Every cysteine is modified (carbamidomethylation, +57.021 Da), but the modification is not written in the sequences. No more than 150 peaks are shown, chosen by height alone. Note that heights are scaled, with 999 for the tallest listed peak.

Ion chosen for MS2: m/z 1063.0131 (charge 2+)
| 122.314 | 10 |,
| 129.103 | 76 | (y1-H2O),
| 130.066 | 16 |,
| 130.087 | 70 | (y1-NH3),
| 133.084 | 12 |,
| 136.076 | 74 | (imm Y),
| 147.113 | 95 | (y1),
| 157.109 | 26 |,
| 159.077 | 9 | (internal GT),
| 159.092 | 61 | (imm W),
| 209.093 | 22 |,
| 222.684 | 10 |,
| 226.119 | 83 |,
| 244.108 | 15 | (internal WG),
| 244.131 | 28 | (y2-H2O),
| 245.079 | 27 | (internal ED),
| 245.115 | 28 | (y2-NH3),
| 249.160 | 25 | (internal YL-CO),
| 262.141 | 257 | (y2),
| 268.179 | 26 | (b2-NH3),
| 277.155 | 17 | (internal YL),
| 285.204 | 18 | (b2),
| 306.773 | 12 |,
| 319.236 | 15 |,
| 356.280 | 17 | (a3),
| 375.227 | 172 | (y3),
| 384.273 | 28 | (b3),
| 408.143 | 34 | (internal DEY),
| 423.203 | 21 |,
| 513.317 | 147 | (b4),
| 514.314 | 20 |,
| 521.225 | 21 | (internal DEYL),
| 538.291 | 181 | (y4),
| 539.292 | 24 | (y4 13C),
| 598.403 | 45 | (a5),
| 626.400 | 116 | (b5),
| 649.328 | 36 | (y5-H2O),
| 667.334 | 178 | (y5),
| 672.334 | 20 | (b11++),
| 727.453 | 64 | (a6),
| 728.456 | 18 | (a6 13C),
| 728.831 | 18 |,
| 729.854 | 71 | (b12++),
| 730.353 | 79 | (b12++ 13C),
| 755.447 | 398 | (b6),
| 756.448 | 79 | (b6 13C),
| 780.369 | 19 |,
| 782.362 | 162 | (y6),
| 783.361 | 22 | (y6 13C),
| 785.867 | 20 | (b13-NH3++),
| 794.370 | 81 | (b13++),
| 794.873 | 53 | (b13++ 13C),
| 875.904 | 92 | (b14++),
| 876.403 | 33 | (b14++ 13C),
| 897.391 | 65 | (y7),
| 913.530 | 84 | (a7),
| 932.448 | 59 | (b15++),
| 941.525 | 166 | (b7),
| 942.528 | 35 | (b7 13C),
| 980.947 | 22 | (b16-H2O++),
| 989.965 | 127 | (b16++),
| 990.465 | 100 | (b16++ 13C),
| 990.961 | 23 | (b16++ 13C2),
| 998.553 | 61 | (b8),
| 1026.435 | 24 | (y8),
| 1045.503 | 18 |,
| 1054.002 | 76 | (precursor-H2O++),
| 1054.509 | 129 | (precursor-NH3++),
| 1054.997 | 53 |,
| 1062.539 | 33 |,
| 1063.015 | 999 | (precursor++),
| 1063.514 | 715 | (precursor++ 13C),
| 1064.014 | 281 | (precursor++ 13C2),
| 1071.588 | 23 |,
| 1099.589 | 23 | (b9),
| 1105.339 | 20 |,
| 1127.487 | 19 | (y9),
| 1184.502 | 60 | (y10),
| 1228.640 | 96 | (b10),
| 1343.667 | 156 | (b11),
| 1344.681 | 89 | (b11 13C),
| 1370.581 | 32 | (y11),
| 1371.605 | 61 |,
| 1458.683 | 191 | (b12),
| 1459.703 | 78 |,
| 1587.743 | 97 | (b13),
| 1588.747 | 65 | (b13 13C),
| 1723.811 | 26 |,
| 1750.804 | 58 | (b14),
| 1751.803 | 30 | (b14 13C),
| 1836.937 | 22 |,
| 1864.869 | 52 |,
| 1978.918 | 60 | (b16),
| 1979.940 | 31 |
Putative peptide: RKVELEWGTEDDEYLDK
Chance of being right: 99%
Competing matches: none
Modifications: none
Formula: C93H141N23O34
Calculated monoisotopic mass: 2124.0011 Da
Intensity explained: 91%
Protein's organism: Homo sapiens
Measured neutral mass: 2124.012 Da
Order taken from the database: R1-K2

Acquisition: The sample comes from Homo sapiens. The digest was prepared with trypsin. Frag. method: HCD.